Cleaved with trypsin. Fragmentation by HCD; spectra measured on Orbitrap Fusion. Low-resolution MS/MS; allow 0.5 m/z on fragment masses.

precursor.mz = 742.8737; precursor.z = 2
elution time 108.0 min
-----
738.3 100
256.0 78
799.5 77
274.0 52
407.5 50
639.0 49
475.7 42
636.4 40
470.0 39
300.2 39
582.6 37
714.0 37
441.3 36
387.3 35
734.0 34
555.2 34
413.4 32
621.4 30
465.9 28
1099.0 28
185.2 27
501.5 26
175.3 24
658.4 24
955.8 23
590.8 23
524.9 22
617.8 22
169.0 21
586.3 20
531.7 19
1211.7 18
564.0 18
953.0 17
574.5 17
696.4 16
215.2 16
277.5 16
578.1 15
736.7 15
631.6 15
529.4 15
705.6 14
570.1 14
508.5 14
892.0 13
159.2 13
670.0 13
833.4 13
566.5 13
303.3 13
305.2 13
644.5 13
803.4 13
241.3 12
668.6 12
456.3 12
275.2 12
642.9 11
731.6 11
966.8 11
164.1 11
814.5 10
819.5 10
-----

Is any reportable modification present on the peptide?
No modification to report.

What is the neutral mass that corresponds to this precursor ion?
1483.733 Da; that is (m/z − 1.00728) times 2.

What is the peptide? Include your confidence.
DSAIDALYNSLFR
Assignment confidence: almost certain
Next best: none in contention

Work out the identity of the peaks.
| m/z | ion |
|---|---|
| 175.3 | y1 |
| 185.2 | b2-H2O |
| 256.0 | b3-H2O |
| 274.0 | b3 |
| 305.2 | y2-NH3 |
| 387.3 | b4 |
| 636.4 | y5 |
| 734.0 | parent-H2O++ |
| 799.5 | y6 |
| 1211.7 | y10 |

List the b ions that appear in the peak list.
b3 and b4.

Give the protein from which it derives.
Phosphate-specific transport system accessory protein PhoU (BK022_04645, A0A1S1P8U5), residues 158 to 170; the same sequence is also encoded elsewhere (other genes: 1).

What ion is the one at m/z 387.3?
The identity of the m/z 387.3 peak is b4: the first 4 residues (DSAI), charge 1+.